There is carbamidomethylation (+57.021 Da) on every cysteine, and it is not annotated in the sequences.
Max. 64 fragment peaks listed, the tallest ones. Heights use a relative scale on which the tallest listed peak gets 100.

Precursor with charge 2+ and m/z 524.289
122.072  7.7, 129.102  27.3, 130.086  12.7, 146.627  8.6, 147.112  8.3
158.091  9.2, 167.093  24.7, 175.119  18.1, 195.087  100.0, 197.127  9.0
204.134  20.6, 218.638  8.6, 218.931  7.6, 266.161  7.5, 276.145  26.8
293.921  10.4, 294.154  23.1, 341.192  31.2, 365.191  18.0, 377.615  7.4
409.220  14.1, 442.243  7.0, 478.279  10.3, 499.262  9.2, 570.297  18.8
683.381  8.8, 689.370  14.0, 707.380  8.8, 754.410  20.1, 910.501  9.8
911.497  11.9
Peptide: HGVAIAGTHGK (99%)
PTMs: none
Matched intensity: 78%
Source protein: UDP-N-acetylmuramate--L-alanine ligase (murC, B4F110)
Protein positions: 120-130
Protein's organism: Proteus mirabilis
Marked peaks: 147.112 is y1, 204.134 is y2, 341.192 is y3, 442.243 is y4, 499.262 is y5, 570.297 is y6, 683.381 is y7, 754.410 is y8, 910.501 is y10, 195.087 is b2, 294.154 is b3, 365.191 is b4, 478.279 is b5, 707.380 is b8, 129.102 is y1-18, 130.086 is y1-17, 276.145 is b3-18, 689.370 is b8-18, 167.093 is a2, 266.161 is a3

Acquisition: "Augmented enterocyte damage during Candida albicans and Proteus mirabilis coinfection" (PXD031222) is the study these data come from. Species listed for the study: Candida albicans and Proteus mirabilis HI4320. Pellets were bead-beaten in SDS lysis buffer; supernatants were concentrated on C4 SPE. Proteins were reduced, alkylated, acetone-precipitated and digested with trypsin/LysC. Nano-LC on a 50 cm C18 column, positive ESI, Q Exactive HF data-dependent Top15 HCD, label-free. Sample details: strain: HI4320; medium: KBM cell culture medium; treatment: none (unconditioned medium); time: 5 h. Enzyme used for proteolysis: trypsin. The peptides were measured on Q Exactive HF.